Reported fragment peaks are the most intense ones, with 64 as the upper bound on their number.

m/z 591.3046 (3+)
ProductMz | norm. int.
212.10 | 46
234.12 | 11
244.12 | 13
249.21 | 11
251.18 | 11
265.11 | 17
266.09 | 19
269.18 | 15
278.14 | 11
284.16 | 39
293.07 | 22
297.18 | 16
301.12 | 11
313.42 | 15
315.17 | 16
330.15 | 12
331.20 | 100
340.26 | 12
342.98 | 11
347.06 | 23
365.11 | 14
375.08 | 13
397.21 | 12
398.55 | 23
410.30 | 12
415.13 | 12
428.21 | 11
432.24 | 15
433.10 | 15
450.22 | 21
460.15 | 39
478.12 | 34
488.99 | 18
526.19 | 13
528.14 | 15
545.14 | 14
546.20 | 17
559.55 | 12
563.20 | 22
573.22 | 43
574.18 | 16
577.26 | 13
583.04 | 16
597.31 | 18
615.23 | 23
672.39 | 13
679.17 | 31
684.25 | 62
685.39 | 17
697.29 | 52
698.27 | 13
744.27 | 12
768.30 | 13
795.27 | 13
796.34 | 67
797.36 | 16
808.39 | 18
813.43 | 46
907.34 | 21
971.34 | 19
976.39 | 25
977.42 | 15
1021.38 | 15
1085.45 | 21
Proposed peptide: KVNSPGGGVYESAEIHK
ID confidence: 0.99
Modified residues: none
Elemental formula: C77H122N22O26
Theoretical neutral mass: 1770.8901 Da
Share of listed intensity explained: 33%
Bonds covered: 7 of 16
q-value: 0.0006
Organism: Bacillus subtilis
Termini: one end was not made by the enzyme
Peaks accounted for:
- 284.16: y2
- 397.21: y3
- 597.31: y5
- 684.25: y6
- 976.39: y8
- 488.99: y8++
- 672.39: y13++
- 697.29: b8
- 796.34: b9
- 266.09: y2-H2O
- 340.26: b8-H2O++
- 526.19: y4 or b5
- 813.43: y7 or b16++
- 685.39: y6 13C
- 698.27: b8 13C
- 797.36: b9 13C
- 977.42: y8 13C

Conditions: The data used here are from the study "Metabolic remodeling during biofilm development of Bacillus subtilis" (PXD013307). Sampled organism(s): Bacillus subtilis subsp. subtilis NCIB 3610 = ATCC 6051 = DSM 10. The sample: strain: NCIB 3610; material: pellicle biofilm cells; time: 28 h. The peptides result from digestion with trypsin. The fragments were produced by HCD. Fragment masses are of low resolution, good to about 0.5 m/z.